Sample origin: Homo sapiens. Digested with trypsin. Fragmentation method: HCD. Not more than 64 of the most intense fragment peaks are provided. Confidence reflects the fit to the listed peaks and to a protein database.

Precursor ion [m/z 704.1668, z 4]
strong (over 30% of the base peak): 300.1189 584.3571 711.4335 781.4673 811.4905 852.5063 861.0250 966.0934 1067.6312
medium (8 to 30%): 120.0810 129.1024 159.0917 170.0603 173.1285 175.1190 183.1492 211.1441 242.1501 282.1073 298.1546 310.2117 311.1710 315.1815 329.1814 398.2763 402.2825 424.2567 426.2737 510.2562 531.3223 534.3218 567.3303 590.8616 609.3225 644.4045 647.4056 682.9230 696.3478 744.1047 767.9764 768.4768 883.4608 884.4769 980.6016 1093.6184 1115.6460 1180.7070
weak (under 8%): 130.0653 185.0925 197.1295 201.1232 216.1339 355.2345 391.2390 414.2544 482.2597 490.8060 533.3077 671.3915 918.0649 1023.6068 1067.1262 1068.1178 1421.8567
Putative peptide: WKVGIPSDPLVSIGALISKAHLEKVR (confident, 99%)
Mods: none | Chemical formula: C130H217N35O34 | Error: +1.9 ppm | Matched intensity: 86% | Protein match: 2-aminomuconic semialdehyde dehydrogenase (ALDH8A1, Q9H2A2) | Species: Homo sapiens | Observed mass: 2812.638 Da
Identified fragments:
| m/z | ion |
|---|---|
| 159.0917 | imm(W) |
| 173.1285 | SI-CO internal |
| 175.1190 | y1 |
| 183.1492 | IP-CO internal |
| 185.0925 | PS internal |
| 201.1232 | SI internal |
| 211.1441 | IP internal |
| 216.1339 | SK internal |
| 242.1501 | IGA internal |
| 282.1073 | PSD-H2O internal |
| 298.1546 | b2-NH3 |
| 300.1189 | PSD internal |
| 310.2117 | PLV internal |
| 315.1815 | b2 |
| 329.1814 | SIGA internal |
| 355.2345 | IGAL internal |
| 391.2390 | y6++ |
| 398.2763 | KVGI internal |
| 402.2825 | y3 |
| 414.2544 | b3 |
| 490.8060 | y8++ |
| 510.2562 | PSDPL internal |
| 531.3223 | y4 |
| 534.3218 | y9++ |
| 567.3303 | b5-NH3 |
| 584.3571 | b5 |
| 590.8616 | y10++ |
| 609.3225 | PSDPLV internal |
| 644.4045 | y5 |
| 647.4056 | y11++ |
| 682.9230 | y12++ |
| 711.4335 | y13++ |
| 744.1047 | y21+++ |
| 767.9764 | y14++ |
| 768.4768 | y14++ isotope |
| 781.4673 | y6 |
| 811.4905 | y15++ |
| 852.5063 | y7 |
| 861.0250 | y16++ |
| 883.4608 | b8 |
| 966.0934 | y18++ |
| 980.6016 | y8 |
| 1023.6068 | y19++ |
| 1067.1262 | y20++ |
| 1067.6312 | y9 |
| 1115.6460 | y21++ |
| 1180.7070 | y10 |
| 1421.8567 | y13 |